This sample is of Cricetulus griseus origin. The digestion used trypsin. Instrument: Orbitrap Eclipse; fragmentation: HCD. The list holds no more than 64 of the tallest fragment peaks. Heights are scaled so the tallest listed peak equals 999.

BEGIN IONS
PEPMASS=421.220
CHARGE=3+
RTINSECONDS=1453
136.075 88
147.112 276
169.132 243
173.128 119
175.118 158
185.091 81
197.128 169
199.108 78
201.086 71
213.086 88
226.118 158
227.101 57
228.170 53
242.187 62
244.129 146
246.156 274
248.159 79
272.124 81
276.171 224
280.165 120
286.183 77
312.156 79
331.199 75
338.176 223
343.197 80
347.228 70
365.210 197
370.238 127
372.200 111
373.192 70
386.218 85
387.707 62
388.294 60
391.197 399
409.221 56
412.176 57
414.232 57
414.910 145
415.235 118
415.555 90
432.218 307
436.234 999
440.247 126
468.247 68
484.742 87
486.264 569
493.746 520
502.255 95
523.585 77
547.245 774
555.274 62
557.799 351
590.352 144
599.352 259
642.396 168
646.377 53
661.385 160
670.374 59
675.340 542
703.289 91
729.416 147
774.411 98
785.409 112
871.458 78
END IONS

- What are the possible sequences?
  FKDPVKDGEAR
Probability: 99%

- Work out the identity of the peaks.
  175.118	y1
246.156	y2
432.218	y4
547.245	y5
675.340	y6
338.176	y6²⁺
774.411	y7
387.707	y7²⁺
871.458	y8
436.234	y8²⁺
493.746	y9²⁺
557.799	y10²⁺
372.200	y10³⁺
276.171	b2
391.197	b3
484.742	y9-H2O²⁺
373.192	b3-H2O
169.132	int(PV-CO)
185.091	int(DP-CO)
197.128	int(PV)
201.086	int(EA)
213.086	int(DP)
228.170	int(VK)
244.129	int(KD)
312.156	int(DPV)
343.197	int(VKD)
440.247	int(KDPV)
Apparently also in the isolation window: VRTELADKVTK, charge 3, m/z 420.58; its peaks: y1 147.112, y2 248.159, y3 347.228, b4 486.264, y5 590.352, b5 599.352, y6 661.385, b7 785.409